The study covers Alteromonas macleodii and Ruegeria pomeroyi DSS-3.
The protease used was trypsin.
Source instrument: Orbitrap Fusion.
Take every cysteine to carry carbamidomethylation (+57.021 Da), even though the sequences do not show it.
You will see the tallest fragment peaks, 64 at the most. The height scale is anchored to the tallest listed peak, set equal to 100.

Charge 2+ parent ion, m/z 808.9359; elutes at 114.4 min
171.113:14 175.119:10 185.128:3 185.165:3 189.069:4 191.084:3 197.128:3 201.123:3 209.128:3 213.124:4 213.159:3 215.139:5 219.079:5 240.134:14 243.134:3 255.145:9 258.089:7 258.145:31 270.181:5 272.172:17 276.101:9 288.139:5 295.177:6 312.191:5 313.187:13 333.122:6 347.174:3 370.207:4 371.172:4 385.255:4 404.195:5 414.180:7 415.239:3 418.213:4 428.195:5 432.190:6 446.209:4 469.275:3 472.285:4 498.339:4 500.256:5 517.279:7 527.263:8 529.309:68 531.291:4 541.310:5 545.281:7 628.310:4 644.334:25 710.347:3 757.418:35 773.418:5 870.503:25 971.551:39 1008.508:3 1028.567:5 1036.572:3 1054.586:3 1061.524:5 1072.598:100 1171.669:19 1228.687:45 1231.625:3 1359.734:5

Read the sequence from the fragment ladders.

Neutral precursor mass: 1615.857 Da, from m/z 808.9359 at charge 2+.

y series, C-terminal end first, starting from the mass of water plus a proton (19.018):
y1 175.119: +156.101 = R
y2 272.172: +97.053 = P
y3 385.255: +113.083 = L/I
y4 472.285: +87.030 = S
y5 529.309: +57.024 = G
y6 644.334: +115.025 = D
y7 757.418: +113.084 = L/I
y8 870.503: +113.085 = L/I
y9 971.551: +101.048 = T
y10 1072.598: +101.047 = T
y11 1171.669: +99.071 = V
y12 1228.687: +57.018 = G
y13 1359.734: +131.047 = M
MH+ - last y ion: 257.13 = maybe A + W, or E + K, or R + T; order not shown

b ions in order from the N-terminus, measured from a proton (1.007):
b2 171.113: +170.106 = maybe A + V, or G + L/I; order not shown
b3 258.145: +87.032 = S
b5 446.209: +188.064 = maybe G + M, or S + T; order not shown

Partial sequence: [gap 170.106]SMGVTTLLDGSLPR. Mass does not tell L from I, so L stands for either.

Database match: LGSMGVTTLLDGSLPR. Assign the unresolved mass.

The gap of 170.106 is LG, calculated 170.106.
The whole peptide comes to 1615.860 Da, against 1615.857 measured.

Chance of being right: 99%
Peak assignments:
ion	m/z
y10	1072.598
y5	529.309
y12	1228.687
y9	971.551
y7	757.418
b3	258.145
y8	870.503
y6	644.334
y11	1171.669
y2	272.172
b2	171.113
b3-H2O	240.134
y1	175.119
y2-NH3	255.145
internal GSM	276.101
b6-H2O	527.263
internal GSM-H2O	258.089
internal GSMG	333.122
b5-H2O	428.195
y13	1359.734
internal SM	219.079
internal MGV	288.139
internal TL	215.139
a5	418.213
y4	472.285
y3	385.255
b7-H2O	628.310
b4-H2O	371.172
internal MG	189.069
b5	446.209
internal SM-CO	191.084
internal VT	201.123
y10-H2O	1054.586
internal TL-H2O	197.128